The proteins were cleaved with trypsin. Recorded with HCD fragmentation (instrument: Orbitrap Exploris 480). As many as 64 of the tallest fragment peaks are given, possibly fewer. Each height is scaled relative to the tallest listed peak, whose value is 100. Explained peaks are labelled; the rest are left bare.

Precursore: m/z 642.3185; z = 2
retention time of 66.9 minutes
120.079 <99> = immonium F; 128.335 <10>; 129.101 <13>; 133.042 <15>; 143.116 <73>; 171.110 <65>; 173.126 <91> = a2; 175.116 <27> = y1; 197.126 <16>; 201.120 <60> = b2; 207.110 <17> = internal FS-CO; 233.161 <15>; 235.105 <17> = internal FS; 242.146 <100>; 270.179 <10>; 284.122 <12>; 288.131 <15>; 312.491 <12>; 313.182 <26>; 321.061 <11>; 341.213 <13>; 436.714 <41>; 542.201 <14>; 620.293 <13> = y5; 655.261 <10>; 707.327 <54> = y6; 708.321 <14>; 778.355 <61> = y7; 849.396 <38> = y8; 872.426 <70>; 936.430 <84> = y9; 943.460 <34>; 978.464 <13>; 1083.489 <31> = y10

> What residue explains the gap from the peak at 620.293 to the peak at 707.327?
The two peaks differ by 87.034; this matches serine (S), residue mass 87.032.

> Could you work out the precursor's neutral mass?
A neutral mass of 1282.622 Da follows from (m/z − 1.00728) × 2.

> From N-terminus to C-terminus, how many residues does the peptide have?
Length: 12 residues.

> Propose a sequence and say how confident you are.
SLFSAASTTQDR
Assignment confidence: fairly high
Alternatives: none

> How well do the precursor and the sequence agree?
That is an error of +5.5 ppm, since the calculated m/z is 642.3149.